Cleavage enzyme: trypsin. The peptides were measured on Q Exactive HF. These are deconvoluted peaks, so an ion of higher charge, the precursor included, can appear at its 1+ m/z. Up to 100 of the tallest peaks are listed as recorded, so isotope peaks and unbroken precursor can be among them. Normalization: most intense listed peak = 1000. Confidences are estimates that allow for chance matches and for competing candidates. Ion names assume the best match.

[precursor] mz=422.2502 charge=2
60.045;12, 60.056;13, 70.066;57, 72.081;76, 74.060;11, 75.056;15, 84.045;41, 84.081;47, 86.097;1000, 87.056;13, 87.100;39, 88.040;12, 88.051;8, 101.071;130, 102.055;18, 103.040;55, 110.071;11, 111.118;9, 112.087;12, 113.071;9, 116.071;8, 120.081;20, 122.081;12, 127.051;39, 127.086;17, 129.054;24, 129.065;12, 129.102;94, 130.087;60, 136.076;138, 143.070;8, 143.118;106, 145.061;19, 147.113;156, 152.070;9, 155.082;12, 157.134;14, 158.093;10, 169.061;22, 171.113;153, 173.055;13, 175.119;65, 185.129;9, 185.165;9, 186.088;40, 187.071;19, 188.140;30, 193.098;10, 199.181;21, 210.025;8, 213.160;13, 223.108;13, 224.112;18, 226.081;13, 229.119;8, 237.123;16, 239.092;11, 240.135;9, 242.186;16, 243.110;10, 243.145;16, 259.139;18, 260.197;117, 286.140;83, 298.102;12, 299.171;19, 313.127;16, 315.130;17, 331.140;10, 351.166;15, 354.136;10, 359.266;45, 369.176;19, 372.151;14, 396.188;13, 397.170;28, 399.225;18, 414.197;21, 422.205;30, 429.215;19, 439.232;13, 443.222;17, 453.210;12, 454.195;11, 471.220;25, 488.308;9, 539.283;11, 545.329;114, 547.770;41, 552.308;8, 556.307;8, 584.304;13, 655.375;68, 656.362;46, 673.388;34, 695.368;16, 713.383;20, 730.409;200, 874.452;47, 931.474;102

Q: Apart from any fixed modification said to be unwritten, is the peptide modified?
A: Negative.

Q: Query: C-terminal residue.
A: That is lysine (K).

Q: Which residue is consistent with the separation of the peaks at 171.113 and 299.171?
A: Observed 128.058, residue mass 128.059, matched to glutamine (Q).

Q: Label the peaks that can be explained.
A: {"72.08": "Imm-V", "84.05": "Imm-E-H2O", "84.08": "Imm-K-NH3", "86.10": "Imm-L/I", "87.10": "Imm-L/I isotope", "101.07": "Imm-Q", "102.06": "Imm-E", "129.10": "y1-H2O", "130.09": "y1-NH3", "143.12": "a2", "147.11": "y1", "158.09": "GQ-CO internal", "169.06": "GE-H2O internal", "171.11": "b2", "185.17": "VI-CO internal", "186.09": "GQ internal", "187.07": "GE internal", "213.16": "VI internal", "229.12": "EV internal", "242.19": "y2-H2O", "243.11": "GQG internal", "260.20": "y2", "286.14": "GEV internal", "299.17": "b3", "315.13": "QGE internal", "359.27": "y3", "372.15": "GQGE internal", "399.23": "GEVI internal", "414.20": "QGEV internal", "488.31": "y4", "545.33": "y5", "556.31": "a6", "584.30": "b6", "655.38": "y6-H2O", "656.36": "y6-NH3", "673.39": "y6", "713.38": "y7-NH3", "730.41": "y7"}

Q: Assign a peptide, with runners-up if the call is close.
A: {"LGQGEVIK": 0.99}

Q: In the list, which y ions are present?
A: y1, y2, y3, y4, y5, y6 and y7.

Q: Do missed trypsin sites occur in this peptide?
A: There are none.

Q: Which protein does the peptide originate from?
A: FK506-binding protein 4 (FPR4, Q06205, Saccharomyces cerevisiae), residues 336 to 343.

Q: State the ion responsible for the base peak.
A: What appears at m/z 86.097 is Imm-L/I, namely the immonium ion of leucine or isoleucine.